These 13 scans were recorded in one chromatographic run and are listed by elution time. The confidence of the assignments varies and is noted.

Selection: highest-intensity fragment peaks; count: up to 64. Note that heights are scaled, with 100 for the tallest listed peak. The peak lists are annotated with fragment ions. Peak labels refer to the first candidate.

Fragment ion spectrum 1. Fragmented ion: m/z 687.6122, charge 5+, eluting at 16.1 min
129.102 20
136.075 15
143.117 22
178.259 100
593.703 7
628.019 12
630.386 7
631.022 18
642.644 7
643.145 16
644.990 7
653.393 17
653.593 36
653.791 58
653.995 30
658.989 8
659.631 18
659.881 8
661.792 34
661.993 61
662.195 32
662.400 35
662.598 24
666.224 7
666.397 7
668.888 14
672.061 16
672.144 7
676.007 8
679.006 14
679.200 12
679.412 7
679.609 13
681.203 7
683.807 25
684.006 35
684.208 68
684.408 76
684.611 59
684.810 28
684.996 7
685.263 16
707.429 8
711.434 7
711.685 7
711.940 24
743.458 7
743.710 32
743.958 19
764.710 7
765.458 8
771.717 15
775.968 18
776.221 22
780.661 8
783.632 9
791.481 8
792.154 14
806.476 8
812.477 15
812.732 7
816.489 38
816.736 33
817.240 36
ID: not identified

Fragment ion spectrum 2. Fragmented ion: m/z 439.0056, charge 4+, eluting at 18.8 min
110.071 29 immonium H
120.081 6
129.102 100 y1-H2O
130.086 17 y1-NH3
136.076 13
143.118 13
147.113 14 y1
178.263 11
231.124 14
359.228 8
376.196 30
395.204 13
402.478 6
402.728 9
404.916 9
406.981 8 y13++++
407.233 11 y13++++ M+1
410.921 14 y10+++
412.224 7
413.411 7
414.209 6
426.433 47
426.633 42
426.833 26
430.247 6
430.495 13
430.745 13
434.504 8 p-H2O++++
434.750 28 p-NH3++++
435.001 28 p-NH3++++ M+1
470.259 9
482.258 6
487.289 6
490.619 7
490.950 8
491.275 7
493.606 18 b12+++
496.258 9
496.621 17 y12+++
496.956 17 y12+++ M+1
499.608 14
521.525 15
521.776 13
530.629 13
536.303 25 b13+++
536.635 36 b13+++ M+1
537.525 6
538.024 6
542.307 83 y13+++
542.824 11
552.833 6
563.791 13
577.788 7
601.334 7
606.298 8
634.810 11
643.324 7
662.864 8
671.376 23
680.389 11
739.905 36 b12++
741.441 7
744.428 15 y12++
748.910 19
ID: KHQEIRAMRSQLKK (prob. 0.80)

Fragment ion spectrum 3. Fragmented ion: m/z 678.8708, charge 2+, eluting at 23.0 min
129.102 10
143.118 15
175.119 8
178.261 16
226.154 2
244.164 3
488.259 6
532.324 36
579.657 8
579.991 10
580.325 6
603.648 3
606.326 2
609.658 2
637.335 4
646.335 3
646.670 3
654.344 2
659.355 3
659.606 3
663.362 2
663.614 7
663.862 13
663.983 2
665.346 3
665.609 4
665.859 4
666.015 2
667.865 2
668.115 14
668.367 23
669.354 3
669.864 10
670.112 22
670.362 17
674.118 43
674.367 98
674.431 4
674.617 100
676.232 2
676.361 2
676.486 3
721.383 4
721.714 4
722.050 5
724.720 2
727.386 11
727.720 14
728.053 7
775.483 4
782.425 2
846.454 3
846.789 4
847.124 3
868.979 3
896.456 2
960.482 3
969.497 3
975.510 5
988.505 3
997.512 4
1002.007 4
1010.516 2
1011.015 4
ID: no reliable match

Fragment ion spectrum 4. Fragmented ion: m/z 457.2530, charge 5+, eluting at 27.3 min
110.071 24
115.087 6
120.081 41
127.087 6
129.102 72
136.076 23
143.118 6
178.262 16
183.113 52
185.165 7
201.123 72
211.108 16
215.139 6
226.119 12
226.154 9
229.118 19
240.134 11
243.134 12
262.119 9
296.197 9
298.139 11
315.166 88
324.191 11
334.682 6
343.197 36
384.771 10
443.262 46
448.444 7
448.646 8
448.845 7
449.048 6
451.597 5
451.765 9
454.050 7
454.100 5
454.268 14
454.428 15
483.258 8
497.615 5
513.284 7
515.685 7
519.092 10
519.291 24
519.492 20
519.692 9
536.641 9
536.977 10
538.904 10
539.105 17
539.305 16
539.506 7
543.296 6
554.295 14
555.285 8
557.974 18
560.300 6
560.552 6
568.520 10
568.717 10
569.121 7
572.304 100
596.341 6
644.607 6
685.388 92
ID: none found

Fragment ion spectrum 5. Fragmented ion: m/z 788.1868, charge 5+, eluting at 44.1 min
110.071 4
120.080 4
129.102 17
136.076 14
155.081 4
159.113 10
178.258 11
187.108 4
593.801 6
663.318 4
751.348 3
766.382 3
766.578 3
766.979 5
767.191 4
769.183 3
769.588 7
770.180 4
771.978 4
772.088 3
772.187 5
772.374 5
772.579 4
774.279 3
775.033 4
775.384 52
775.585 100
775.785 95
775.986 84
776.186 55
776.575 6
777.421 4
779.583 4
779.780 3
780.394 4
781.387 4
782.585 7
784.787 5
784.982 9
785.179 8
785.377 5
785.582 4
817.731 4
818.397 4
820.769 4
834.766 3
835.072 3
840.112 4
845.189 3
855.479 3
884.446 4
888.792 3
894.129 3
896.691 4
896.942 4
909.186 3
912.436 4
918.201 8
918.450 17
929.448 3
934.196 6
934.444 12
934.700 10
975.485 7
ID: unidentified

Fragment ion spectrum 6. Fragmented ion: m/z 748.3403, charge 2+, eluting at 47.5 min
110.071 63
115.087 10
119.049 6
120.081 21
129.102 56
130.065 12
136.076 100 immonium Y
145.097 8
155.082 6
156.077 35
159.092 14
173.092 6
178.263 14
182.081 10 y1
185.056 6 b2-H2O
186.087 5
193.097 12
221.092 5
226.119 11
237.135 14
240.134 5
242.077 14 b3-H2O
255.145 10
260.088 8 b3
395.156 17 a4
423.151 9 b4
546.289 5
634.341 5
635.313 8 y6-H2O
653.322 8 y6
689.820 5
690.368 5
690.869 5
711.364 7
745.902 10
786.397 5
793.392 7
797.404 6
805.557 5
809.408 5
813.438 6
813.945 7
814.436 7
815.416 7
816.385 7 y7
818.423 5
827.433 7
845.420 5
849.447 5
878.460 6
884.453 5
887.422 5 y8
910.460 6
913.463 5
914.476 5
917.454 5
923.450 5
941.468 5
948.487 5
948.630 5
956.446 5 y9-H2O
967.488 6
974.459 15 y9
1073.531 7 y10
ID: DSGYVSAYKNAGTY (prob. 0.99)
Elemental formula: C66H94N16O24; Explained intensity: 31%; Protein's organism: Homo sapiens

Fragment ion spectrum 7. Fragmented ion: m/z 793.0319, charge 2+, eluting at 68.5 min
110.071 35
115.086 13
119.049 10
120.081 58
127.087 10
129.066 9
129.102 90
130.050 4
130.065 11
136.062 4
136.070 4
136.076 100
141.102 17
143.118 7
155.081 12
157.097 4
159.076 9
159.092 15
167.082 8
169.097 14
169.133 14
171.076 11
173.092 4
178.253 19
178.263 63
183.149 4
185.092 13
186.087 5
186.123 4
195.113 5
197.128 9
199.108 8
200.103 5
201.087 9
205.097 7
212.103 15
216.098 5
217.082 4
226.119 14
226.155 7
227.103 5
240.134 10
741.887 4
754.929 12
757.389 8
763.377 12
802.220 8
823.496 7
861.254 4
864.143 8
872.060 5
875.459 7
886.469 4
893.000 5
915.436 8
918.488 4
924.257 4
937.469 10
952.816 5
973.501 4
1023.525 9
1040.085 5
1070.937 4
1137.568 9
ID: none found

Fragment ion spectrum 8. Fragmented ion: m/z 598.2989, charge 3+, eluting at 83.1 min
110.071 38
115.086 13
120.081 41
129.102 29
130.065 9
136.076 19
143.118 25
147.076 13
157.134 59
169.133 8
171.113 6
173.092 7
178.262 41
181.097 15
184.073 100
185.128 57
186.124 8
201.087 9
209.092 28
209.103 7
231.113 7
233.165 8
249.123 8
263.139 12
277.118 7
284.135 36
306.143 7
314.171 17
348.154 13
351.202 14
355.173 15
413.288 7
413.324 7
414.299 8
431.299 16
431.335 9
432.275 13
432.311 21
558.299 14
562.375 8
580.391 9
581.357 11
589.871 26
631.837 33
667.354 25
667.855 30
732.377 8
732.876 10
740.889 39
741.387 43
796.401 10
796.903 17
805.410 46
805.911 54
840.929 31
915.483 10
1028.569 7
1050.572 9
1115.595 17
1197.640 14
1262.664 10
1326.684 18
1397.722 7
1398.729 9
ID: none found
Several fragments fit a peptide of similar m/z: LAEFAFSLYRQLAHQ, charge 3, m/z 598.65; its peaks: 147.076 is y1; 185.128 is b2; 284.135 is y2; 314.171 is b3; 355.173 is y3; 915.483 is y7; 1028.569 is y8; 1115.595 is y9; 1262.664 is y10; 1326.684 is b11

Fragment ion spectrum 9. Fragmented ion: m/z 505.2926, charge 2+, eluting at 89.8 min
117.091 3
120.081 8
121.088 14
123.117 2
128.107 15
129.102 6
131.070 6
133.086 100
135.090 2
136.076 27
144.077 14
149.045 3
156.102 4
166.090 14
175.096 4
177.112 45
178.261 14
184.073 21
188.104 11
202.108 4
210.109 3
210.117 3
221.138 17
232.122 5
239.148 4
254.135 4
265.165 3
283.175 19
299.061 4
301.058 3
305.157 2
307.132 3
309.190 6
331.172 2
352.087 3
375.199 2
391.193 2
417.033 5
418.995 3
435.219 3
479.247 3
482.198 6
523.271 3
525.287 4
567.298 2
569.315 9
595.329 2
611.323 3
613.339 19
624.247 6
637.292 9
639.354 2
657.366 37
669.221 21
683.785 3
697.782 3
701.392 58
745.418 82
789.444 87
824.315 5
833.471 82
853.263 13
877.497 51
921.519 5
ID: no peptide assigned

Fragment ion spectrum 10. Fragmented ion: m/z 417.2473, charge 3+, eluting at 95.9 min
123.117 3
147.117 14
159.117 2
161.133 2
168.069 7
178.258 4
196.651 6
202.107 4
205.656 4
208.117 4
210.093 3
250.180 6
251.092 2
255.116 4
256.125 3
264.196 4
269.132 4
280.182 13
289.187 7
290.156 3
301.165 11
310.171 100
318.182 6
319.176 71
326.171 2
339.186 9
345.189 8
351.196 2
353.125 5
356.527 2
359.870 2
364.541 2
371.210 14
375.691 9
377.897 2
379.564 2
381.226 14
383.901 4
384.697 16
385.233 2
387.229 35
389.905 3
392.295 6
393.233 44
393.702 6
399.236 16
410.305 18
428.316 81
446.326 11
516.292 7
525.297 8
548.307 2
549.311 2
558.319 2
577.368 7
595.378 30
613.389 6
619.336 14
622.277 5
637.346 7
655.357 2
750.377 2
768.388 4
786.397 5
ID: not identified

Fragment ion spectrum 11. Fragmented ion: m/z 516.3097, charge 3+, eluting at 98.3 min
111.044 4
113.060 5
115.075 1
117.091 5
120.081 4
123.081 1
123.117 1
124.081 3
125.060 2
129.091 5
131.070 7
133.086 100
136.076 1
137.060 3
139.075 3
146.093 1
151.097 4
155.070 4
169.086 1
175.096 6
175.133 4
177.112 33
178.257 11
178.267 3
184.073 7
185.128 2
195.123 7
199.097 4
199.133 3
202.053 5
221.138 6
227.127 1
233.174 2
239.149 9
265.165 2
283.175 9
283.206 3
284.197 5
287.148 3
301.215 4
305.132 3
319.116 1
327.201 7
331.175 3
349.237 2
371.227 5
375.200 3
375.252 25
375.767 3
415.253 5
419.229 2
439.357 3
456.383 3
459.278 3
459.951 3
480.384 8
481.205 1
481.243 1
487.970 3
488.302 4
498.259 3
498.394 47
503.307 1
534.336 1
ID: no reliable match

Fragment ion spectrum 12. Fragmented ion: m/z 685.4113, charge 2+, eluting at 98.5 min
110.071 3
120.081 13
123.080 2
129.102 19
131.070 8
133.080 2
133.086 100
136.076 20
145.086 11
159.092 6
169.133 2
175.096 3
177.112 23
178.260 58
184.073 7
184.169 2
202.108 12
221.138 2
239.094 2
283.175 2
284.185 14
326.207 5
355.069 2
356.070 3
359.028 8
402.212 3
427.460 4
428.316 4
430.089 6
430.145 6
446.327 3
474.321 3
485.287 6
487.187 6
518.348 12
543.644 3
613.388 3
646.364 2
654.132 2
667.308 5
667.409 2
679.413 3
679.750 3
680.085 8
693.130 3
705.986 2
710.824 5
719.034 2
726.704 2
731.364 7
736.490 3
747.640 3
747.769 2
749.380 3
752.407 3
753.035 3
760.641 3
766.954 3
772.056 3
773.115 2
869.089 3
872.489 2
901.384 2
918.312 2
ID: not identified

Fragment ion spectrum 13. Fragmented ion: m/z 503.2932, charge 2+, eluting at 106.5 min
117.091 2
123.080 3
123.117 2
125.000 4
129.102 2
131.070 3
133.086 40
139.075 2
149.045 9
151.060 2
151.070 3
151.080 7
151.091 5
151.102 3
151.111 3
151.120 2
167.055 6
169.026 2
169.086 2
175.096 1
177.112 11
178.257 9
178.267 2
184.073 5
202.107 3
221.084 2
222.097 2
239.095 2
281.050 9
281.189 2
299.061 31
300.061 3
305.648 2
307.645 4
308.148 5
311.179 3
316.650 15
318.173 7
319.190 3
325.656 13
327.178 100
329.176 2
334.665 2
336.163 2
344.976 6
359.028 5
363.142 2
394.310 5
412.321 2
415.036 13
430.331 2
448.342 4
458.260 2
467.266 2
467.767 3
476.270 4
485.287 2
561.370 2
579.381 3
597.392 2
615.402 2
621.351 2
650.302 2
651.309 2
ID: unidentified

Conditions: Sample species: Homo sapiens. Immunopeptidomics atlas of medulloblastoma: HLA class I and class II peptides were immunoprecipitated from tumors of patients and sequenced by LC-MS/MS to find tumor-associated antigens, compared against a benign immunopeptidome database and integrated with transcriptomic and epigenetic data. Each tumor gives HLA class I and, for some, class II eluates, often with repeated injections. Experimental condition: material: brain tumor tissue; clinical group: medulloblastoma; extract: HLA class II immunoprecipitation (Tü39 and L243). The samples were not digested with a protease. Fragmentation was carried out by HCD, with Orbitrap Fusion Lumos as the instrument.